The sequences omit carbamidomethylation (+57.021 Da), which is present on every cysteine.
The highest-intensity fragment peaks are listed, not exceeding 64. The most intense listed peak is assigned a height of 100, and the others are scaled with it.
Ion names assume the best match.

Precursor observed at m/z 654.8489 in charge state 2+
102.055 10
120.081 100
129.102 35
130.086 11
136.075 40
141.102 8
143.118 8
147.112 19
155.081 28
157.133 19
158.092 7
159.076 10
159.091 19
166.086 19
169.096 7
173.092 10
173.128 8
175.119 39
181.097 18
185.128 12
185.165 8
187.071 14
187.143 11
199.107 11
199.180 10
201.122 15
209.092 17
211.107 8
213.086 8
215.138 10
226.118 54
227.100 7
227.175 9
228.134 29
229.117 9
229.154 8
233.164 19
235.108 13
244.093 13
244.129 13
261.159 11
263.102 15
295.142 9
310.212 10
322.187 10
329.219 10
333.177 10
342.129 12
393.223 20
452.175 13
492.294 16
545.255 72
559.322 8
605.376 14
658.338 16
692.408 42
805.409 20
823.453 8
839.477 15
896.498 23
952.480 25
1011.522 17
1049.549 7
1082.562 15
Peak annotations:
| m/z | ion |
|---|---|
| 147.11 | y1 |
| 333.18 | y3 |
| 545.26 | y5 |
| 658.34 | y6 |
| 805.41 | y7 |
| 952.48 | y8 |
| 173.09 | b2 |
| 244.13 | b3 |
| 129.10 | y1-H2O |
| 130.09 | y1-NH3 |
| 155.08 | b2-H2O |
| 226.12 | b3-H2O |
| 342.13 | int. PDE |
| 102.06 | E immonium |
| 120.08 | F immonium |
Candidate sequences:
1) ATAIFFLPDEGK | secure
Monoisotopic mass: 1307.6762 Da
Mass error: +5.4 ppm
Protein match: Alpha-1-antitrypsin (SERPINA1, P01009)
Observed mass: 1307.683 Da
Specificity: one end was not made by the enzyme

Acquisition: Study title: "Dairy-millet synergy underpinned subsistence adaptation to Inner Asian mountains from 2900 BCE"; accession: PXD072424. Sample organism: Homo sapiens. Experimental condition: material: dental calculus; extract: EDTA demineralization, FASP tryptic digest. Cleaved with trypsin. MS/MS acquired on Q Exactive HF.